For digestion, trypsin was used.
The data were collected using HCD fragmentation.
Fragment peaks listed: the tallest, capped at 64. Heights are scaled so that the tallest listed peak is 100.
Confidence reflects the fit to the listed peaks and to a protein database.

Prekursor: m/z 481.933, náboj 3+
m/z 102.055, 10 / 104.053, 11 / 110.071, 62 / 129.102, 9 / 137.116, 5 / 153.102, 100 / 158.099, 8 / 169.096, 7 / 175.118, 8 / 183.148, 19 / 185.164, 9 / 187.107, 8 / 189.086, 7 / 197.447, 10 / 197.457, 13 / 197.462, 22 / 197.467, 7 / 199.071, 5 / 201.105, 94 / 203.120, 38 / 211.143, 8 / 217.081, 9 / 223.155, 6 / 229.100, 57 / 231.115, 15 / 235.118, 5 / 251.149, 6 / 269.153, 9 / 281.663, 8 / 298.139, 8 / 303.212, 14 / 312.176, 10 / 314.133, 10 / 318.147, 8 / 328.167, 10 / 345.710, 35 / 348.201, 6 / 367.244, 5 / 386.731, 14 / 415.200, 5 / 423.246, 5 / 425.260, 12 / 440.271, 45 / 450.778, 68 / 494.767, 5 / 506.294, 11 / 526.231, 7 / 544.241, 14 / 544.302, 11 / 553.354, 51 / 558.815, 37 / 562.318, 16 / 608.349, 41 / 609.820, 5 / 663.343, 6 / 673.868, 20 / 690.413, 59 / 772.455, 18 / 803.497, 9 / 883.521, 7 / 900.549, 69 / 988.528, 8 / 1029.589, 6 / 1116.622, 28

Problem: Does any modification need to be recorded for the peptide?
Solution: No, there is none to report.

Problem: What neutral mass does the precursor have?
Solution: In daltons, 1442.777, from (m/z − 1.00728) × 3.

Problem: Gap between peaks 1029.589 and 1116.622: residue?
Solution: Gap of 87.033 observed, consistent with residue mass 87.032 for serine (S).

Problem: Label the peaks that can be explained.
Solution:
  201.105 a2
  900.549 y7
  450.778 y7^2
  110.071 immonium H
  690.413 y5
  229.100 b2
  553.354 y4
  440.271 y3
  608.349 y10^2
  203.120 int(MV-CO)
  558.815 y9^2
  345.710 y5^2
  1116.622 y9
  673.868 y11^2
  183.148 int(PI-CO)
  231.115 int(MV)
  303.212 y2
  544.241 b5
  104.053 immonium M
  506.294 y8-H2O^2
  328.167 b3
  314.133 int(SEP)
  102.055 immonium E
  217.081 int(SE)
  803.497 y6
  129.102 y1-H2O
  187.107 int(VS)
  211.143 int(PI)
  318.147 int(MVS)
  526.231 b5-H2O
  169.096 int(VS-H2O)
  189.086 int(SE-CO)
  883.521 y7-NH3
  348.201 int(PIH)
  251.149 int(IH)
  223.155 int(IH-CO)
  1029.589 y8
  423.246 y3-NH3
  199.071 int(SE-H2O)
  415.200 b4

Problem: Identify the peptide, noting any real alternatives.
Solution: PMVSEPIHIHRK (0.99)